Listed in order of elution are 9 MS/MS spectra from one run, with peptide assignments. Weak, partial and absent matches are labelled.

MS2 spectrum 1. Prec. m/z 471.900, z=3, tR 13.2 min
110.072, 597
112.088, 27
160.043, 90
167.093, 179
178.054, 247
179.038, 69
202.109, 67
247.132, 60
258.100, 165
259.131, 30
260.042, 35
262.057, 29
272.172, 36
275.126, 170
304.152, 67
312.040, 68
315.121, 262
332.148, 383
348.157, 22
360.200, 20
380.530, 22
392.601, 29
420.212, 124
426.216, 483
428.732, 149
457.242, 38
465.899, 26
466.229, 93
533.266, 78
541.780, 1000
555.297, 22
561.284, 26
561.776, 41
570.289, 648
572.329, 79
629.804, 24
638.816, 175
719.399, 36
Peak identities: 272.172 (y2 +PR) | 572.329 (y5 +SGR) | 719.399 (y6 +F) | 360.200 (y6^2) | 428.732 (y7^2 +H) | 541.780 (y9^2 +PE) | 638.816 (y10^2 +H[Carbamidomethyl]) | 426.216 (y10^3) | 332.148 (b2 +HH[Carbamidomethyl]) | 348.157 (b5^2 +PEH) | 555.297 (y5-NH3) | 533.266 (y9-NH3^2) | 304.152 (a2) | 465.899 (parent-H2O^3) | 466.229 (parent-NH3^3) | 110.072 (immonium H) | 112.088 (immonium R-NH3)
Call: HH[Carbamidomethyl]PEHFSGRPR
Posterior probability: 0.50
Not ruled out: H[Carbamidomethyl]HPEHFSGRPR, 0.10; HHPE[Carbamidomethyl]HFSGRPR, 0.10; HHPEH[Carbamidomethyl]FSGRPR, 0.05; other, 0.25
Positional isomers that this scan does not fully resolve.
Observed mass: 1412.678 Da

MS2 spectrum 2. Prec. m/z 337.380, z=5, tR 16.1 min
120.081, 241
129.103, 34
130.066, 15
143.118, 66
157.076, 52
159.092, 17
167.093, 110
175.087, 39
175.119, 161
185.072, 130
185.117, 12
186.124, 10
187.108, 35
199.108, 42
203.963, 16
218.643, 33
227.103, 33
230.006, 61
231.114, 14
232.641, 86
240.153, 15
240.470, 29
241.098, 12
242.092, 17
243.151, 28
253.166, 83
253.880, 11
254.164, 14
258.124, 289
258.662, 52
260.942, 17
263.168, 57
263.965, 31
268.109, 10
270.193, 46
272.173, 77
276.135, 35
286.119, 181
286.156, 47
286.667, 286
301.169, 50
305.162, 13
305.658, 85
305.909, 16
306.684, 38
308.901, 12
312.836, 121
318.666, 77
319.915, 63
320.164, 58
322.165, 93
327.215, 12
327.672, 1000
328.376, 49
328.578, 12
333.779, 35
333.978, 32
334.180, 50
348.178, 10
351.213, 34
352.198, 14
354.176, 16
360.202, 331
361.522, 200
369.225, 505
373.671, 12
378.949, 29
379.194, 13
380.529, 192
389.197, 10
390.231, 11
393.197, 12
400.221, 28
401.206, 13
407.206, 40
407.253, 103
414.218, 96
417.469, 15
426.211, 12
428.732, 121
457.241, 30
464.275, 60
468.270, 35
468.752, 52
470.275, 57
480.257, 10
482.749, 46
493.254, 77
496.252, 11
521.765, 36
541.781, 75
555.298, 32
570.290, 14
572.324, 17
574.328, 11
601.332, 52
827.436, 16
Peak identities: 175.119 (y1 +R) | 272.173 (y2 +P) | 243.151 (y4^2 +GR) | 572.324 (y5 +S) | 286.667 (y5^2) | 360.202 (y6^2 +F) | 240.470 (y6^3) | 428.732 (y7^2 +H) | 286.156 (y7^3) | 493.254 (y8^2 +E) | 541.781 (y9^2 +P) | 361.522 (y9^3) | 407.206 (y10^3 +H) | 270.193 (b2 +IR) | 464.275 (b3 +H[Carbamidomethyl]) | 232.641 (b3^2) | 601.332 (b4 +H) | 301.169 (b4^2) | 827.436 (b6 +PE) | 414.218 (b6^2) | 482.749 (b7^2 +H) | 322.165 (b7^3) | 254.164 (y2-H2O) | 468.270 (y4-NH3) | 555.298 (y5-NH3) | 253.166 (b2-NH3) | 333.779 (parent-H2O^5) | 333.978 (parent-NH3^5) | 120.081 (immonium F) | 334.180 (parent-NH3^5 M+1)
Call: IRH[Carbamidomethyl]HPEHFSGRPR
Posterior probability: 0.40
Not ruled out: IRHH[Carbamidomethyl]PEHFSGRPR, 0.25; [Carbamidomethyl]-IRHHPEHFSGRPR, 0.10; other, 0.25
Positional isomers that this scan does not fully resolve.
Observed mass: 1681.864 Da

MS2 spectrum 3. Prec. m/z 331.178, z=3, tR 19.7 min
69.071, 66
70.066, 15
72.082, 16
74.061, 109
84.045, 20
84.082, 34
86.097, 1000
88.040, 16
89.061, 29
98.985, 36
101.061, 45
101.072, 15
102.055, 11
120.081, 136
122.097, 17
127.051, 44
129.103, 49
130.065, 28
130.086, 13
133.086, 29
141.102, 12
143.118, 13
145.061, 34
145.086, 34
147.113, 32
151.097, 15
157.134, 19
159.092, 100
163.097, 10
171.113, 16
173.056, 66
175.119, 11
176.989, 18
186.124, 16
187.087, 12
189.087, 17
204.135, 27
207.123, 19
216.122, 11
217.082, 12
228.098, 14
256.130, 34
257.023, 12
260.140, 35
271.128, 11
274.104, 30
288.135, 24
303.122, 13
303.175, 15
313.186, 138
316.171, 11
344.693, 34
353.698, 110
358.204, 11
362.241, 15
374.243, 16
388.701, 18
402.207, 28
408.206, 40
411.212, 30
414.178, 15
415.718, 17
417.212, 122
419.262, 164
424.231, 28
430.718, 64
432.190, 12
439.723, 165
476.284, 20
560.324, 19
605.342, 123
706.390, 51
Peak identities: 147.113 (y1 +K) | 74.061 (y1^2) | 419.262 (y3 +SK[Carbamidomethyl]) | 605.342 (y4 +W) | 303.175 (y4^2) | 706.390 (y5 +T) | 353.698 (y5^2) | 411.212 (y6^2 +D) | 439.723 (y7^2 +G) | 171.113 (b2 +IG) | 129.103 (y1-H2O) | 130.086 (y1-NH3) | 344.693 (y5-H2O^2) | 402.207 (y6-H2O^2) | 430.718 (y7-H2O^2) | 143.118 (a2) | 145.061 (internal-GD-CO) | 173.056 (internal-GD) | 189.087 (internal-DT-CO) | 217.082 (internal-DT) | 260.140 (internal-TW-CO) | 274.104 (internal-GDT) | 288.135 (internal-TW) | 84.082 (immonium K-NH3) | 86.097 (immonium L/I) | 88.040 (immonium D) | 159.092 (immonium W)
Call: IGDTWSK[Carbamidomethyl]K
Posterior probability: 0.70
Not ruled out: other, 0.30
Observed mass: 990.512 Da

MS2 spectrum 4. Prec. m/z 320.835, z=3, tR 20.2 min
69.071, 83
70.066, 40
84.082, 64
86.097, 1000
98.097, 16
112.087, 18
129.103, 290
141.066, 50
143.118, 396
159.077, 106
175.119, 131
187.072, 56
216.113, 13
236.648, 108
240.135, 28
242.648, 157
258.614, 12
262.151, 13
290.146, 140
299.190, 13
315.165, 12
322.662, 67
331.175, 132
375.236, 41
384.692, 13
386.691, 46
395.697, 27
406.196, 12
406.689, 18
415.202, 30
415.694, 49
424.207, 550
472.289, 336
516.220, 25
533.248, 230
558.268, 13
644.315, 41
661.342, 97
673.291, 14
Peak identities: 175.119 (y1 +R) | 533.248 (y3 +WD[Carbamidomethyl]) | 661.342 (y4 +K) | 331.175 (y4^2) | 395.697 (y5^2 +E) | 424.207 (y6^2 +G) | 516.220 (y3-NH3) | 258.614 (y3-NH3^2) | 644.315 (y4-NH3) | 322.662 (y4-NH3^2) | 386.691 (y5-H2O^2) | 415.202 (y6-H2O^2) | 415.694 (y6-NH3^2) | 384.692 (b6-H2O^2) | 143.118 (a2) | 159.077 (internal-GE-CO) | 187.072 (internal-GE) | 315.165 (internal-GEK) | 84.082 (immonium K-NH3) | 86.097 (immonium L/I) | 112.087 (immonium R-NH3)
Call: IGEKWD[Carbamidomethyl]R
Posterior probability: 0.40
Not ruled out: other, 0.60
Observed mass: 959.483 Da

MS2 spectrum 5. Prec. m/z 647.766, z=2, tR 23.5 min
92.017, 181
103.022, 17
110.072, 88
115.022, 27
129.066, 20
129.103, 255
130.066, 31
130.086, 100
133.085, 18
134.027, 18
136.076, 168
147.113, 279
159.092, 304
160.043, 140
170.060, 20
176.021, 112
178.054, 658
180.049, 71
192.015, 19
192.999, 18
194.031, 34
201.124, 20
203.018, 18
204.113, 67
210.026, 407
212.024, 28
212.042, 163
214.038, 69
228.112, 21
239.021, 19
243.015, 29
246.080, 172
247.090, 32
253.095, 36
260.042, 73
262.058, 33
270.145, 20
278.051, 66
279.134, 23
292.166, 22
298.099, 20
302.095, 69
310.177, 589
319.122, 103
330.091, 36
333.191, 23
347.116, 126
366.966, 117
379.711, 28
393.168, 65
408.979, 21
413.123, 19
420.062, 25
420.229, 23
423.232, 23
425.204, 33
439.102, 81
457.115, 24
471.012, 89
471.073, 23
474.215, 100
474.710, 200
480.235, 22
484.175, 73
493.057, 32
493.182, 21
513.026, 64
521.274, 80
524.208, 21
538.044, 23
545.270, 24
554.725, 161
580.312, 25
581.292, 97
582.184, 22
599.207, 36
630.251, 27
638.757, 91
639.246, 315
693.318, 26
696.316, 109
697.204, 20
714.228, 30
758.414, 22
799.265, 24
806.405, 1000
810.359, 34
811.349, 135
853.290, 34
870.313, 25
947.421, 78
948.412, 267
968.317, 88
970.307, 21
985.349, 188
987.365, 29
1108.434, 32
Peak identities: 147.113 (y1 +K) | 310.177 (y2 +Y) | 425.204 (y3 +N[Deamidated]) | 581.292 (y5 +GV) | 696.316 (y6 +N[Deamidated]) | 811.349 (y7 +D) | 948.412 (y8 +H) | 474.710 (y8^2) | 1108.434 (y9 +C[Carbamidomethyl]) | 554.725 (y9^2) | 347.116 (b2 +WC[Carbamidomethyl]) | 484.175 (b3 +H) | 599.207 (b4 +D) | 714.228 (b5 +N[Deamidated]) | 870.313 (b7 +GV) | 985.349 (b8 +N[Deamidated]) | 493.182 (b8^2) | 129.103 (y1-H2O) | 130.086 (y1-NH3) | 292.166 (y2-H2O) | 697.204 (b5-NH3) | 853.290 (b7-NH3) | 968.317 (b8-NH3) | 319.122 (a2) | 638.757 (parent-H2O^2) | 639.246 (parent-NH3^2) | 253.095 (internal-HD) | 298.099 (internal-C[Carbamidomethyl]H) | 413.123 (internal-C[Carbamidomethyl]HD) | 110.072 (immonium H) | 136.076 (immonium Y) | 159.092 (immonium W)
Call: WC[Carbamidomethyl]HDN[Deamidated]GVN[Deamidated]YK
Posterior probability: 0.99
Not ruled out: nothing close
Taxon: Homo sapiens; Observed mass: 1293.517 Da

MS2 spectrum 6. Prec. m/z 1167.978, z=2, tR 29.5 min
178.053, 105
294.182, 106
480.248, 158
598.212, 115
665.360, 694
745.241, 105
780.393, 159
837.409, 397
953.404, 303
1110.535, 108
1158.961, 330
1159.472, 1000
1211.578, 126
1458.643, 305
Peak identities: 294.182 (y2 +FK) | 480.248 (y4 +GE) | 665.360 (y6 +GK) | 780.393 (y7 +N[Deamidated]) | 837.409 (y8 +G) | 1110.535 (y10 +C[Carbamidomethyl]L) | 1211.578 (y11 +T) | 1458.643 (y13 +SC[Carbamidomethyl]) | 953.404 (y17^2) | 598.212 (b6-NH3) | 1159.472 (parent-NH3^2)
Call: QGEN[Deamidated]GQMMSC[Carbamidomethyl]TC[Carbamidomethyl]LGN[Deamidated]GKGEFK
Posterior probability: 0.80
Not ruled out: Q[Deamidated]GENGQMMSC[Carbamidomethyl]TC[Carbamidomethyl]LGN[Deamidated]GKGEFK, 0.05
Positional isomers that this scan does not fully resolve.
Taxon: Homo sapiens; Observed mass: 2333.941 Da

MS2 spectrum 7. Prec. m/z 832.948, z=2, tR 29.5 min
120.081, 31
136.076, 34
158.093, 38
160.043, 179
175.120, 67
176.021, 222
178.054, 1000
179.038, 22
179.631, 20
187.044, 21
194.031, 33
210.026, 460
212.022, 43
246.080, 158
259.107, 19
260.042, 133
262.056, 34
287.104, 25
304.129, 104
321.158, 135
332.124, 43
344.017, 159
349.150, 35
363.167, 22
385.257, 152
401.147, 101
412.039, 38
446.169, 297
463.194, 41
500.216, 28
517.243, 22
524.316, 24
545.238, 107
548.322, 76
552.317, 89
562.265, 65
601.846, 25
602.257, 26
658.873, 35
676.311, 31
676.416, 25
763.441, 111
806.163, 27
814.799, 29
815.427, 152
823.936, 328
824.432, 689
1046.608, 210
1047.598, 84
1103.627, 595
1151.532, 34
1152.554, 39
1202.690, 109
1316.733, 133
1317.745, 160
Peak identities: 175.120 (y1 +R) | 385.257 (y3 +PL) | 548.322 (y4 +Y) | 676.416 (y5 +K) | 763.441 (y6 +S) | 1046.608 (y9 +PSV) | 1103.627 (y10 +G) | 552.317 (y10^2) | 1202.690 (y11 +V) | 601.846 (y11^2) | 1316.733 (y12 +N) | 658.873 (y12^2) | 349.150 (b2 +[Carbamidomethyl]-QY) | 463.194 (b3 +N) | 562.265 (b4 +V) | 332.124 (b2-NH3) | 446.169 (b3-NH3) | 545.238 (b4-NH3) | 602.257 (b5-NH3) | 158.093 (a1) | 321.158 (a2) | 823.936 (parent-H2O^2) | 824.432 (parent-NH3^2) | 136.076 (immonium Y) | 1317.745 (y12 M+1)
Call: [Carbamidomethyl]-QYNVGPSVSKYPLR
Posterior probability: 0.25
Not ruled out: other, 0.75
Observed mass: 1663.881 Da

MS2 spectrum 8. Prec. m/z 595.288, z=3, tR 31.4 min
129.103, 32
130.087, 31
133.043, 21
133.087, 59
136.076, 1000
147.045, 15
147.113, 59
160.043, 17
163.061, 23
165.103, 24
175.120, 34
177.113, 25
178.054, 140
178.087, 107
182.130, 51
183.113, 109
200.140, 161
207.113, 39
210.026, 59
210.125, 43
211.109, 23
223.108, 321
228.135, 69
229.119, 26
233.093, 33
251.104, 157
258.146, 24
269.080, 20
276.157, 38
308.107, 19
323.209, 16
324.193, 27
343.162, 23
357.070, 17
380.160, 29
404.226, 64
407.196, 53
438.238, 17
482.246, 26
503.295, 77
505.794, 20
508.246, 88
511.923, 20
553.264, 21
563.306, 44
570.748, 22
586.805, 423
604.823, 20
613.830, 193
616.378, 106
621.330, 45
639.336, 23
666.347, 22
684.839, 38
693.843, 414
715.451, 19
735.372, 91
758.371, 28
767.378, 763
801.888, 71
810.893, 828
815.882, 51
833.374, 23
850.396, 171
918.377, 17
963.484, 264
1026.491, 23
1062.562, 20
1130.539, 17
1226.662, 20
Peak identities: 175.120 (y1 +R) | 404.226 (y3 +QT) | 503.295 (y4 +V) | 616.378 (y5 +L) | 715.451 (y6 +V) | 505.794 (y8^2 +H[Carbamidomethyl]T) | 563.306 (y9^2 +D) | 1226.662 (y10 +T) | 613.830 (y10^2) | 693.843 (y11^2 +C[Carbamidomethyl]) | 767.378 (y12^2 +F) | 511.923 (y12^3) | 810.893 (y13^2 +S) | 251.104 (b2 +YS) | 604.823 (y10-H2O^2) | 684.839 (y11-H2O^2) | 758.371 (y12-H2O^2) | 801.888 (y13-H2O^2) | 233.093 (b2-H2O) | 380.160 (b3-H2O) | 223.108 (a2) | 200.140 (internal-VQ-CO) | 228.135 (internal-VQ) | 308.107 (internal-FC[Carbamidomethyl]) | 133.043 (immonium C(cam)) | 136.076 (immonium Y)
Call: YSFC[Carbamidomethyl]TDH[Carbamidomethyl]TVLVQTR
Posterior probability: 0.70
Not ruled out: other, 0.30
Observed mass: 1782.842 Da

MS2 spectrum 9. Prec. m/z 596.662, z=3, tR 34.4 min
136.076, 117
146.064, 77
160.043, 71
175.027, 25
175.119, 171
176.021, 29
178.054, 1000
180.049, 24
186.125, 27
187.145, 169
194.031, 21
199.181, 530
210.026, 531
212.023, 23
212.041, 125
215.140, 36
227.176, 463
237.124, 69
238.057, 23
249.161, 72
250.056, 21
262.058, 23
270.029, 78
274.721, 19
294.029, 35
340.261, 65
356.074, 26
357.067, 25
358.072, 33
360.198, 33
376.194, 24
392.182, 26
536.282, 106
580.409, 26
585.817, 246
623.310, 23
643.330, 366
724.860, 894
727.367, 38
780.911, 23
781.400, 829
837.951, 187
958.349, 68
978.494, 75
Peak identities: no assignments
Call: not identified
Observed mass: 1786.964 Da

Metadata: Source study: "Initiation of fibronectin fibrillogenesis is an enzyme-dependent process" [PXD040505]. Organism(s): Homo sapiens. Digestion protease: trypsin. The data were collected using HCD fragmentation.